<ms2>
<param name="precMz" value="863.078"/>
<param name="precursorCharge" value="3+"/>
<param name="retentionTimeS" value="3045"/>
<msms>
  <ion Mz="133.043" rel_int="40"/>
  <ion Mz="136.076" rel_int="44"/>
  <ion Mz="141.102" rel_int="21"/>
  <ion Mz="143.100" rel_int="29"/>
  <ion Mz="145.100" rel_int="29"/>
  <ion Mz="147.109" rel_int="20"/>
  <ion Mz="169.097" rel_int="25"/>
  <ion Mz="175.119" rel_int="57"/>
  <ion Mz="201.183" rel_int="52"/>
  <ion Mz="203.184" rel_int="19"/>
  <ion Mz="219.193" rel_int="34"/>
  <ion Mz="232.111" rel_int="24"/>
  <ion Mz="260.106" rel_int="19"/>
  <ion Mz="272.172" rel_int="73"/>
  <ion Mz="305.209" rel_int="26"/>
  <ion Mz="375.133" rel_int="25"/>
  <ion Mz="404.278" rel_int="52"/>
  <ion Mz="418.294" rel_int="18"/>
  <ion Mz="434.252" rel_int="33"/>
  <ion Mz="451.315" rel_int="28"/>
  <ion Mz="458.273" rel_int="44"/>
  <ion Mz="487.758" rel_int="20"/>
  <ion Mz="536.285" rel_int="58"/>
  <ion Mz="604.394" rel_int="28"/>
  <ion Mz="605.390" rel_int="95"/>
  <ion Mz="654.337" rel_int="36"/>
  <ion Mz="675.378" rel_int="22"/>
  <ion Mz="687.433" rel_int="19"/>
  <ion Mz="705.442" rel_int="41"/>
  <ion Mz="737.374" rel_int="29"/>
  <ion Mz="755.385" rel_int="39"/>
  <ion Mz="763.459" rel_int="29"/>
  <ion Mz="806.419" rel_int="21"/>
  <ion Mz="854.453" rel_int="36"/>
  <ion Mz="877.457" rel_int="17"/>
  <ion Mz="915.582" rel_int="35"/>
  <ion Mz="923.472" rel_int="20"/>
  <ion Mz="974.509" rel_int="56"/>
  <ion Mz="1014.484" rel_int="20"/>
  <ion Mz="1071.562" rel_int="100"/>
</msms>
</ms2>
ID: (itraq8)-EGYTVC(cam)VDC(cam)QPPAMNSVSLR
Probability correct: 99%
Formula: C101[13C]7H175N30[15N]O36S3 | Bonds covered: 11 of 19 | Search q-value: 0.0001 | Protein's organism: Homo sapiens
Annotation: 133.043 is immonium C(cam), 136.076 is immonium Y, 141.102 is internal PA-CO, 169.097 is internal PA, 175.119 is y1, 232.111 is internal VC(cam)-CO, 260.106 is internal VC(cam), 375.133 is internal C(cam)VD, 434.252 is b1, 487.758 is y9^2+, 536.285 is y10^2+, 654.337 is b3, 675.378 is y6, 737.374 is b4-H2O, 755.385 is b4, 806.419 is y7, 854.453 is b5, 877.457 is y8, 974.509 is y9, 1014.484 is b6, 1071.562 is y10

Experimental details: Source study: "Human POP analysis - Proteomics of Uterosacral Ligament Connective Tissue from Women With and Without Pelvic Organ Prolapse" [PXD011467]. Species sampled: Homo sapiens. Sample conditions: material: uterosacral ligament connective tissue. Digestion protease: trypsin. The instrument used was Q Exactive.